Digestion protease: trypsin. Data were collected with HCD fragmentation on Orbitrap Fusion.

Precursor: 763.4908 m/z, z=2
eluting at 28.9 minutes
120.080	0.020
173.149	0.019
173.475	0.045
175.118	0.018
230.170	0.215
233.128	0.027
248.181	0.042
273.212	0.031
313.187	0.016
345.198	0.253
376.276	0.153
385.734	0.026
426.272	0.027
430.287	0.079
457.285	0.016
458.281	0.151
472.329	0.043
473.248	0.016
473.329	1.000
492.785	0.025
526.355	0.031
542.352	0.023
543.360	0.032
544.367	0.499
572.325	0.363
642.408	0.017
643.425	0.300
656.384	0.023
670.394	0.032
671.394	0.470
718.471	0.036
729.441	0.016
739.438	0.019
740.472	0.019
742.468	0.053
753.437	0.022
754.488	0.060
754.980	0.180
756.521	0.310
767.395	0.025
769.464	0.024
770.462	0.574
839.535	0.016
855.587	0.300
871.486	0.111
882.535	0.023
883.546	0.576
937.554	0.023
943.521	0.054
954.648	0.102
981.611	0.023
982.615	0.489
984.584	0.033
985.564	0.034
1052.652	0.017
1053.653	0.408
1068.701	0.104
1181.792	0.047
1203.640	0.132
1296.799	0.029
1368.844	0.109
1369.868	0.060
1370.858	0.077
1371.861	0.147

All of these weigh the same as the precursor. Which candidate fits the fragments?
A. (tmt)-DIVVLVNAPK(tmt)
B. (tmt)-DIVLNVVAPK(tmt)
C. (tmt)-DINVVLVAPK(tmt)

It is C, (tmt)-DINVVLVAPK(tmt).

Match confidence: 0.99
Identified fragments:
  230.170 cleaved tag
  313.187 internal-NVV
  345.198 b1
  376.276 y1
  426.272 internal-INVV
  430.287 a2
  458.281 b2
  473.329 y2
  526.355 y3-H2O
  544.367 y3
  572.325 b3
  671.394 b4
  742.468 a5
  753.437 b5-NH3
  754.488 precursor-H2O²⁺
  754.980 precursor-NH3²⁺
  756.521 y5
  770.462 b5
  855.587 y6
  883.546 b6
  954.648 y7
  982.615 b7
  1053.653 b8
  1068.701 y8
  1181.792 y9